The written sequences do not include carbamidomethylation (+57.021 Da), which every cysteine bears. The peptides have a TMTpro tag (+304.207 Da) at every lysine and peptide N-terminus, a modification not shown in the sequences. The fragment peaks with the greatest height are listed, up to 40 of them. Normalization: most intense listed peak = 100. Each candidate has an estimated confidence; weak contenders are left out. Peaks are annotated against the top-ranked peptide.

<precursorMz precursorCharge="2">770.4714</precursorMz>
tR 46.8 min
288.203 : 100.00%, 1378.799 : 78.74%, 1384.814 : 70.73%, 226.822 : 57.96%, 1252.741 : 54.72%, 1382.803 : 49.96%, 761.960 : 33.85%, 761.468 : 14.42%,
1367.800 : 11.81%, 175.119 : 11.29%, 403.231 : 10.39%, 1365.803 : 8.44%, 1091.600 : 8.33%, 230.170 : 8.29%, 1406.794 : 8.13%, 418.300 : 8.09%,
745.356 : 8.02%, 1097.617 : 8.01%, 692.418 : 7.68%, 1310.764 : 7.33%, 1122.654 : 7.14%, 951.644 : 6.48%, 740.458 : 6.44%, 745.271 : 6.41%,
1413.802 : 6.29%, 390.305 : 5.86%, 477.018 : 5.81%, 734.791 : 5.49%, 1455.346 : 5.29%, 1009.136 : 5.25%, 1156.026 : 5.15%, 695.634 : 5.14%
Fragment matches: y_1 175.119; y_2 288.203; a_1 390.305; y_3 403.231; b_1 418.300; precursor-18^2+ 761.468; precursor-17^2+ 761.960; b_3 951.644; y_7 1122.654; b_6 1252.741
Sequence: ITKGEDLR, probable
PTMs: only the fixed ones; Chemical formula: C55[13C]14H120N14[15N]4O20; Calculated mass: 1538.9277 Da; Explained intensity: 40%; Bonds covered: 5 of 7; Residues the ladder does not order: T2-K3, G4-E5

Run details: Digest: trypsin. Mass spectrometer: Orbitrap Fusion Lumos.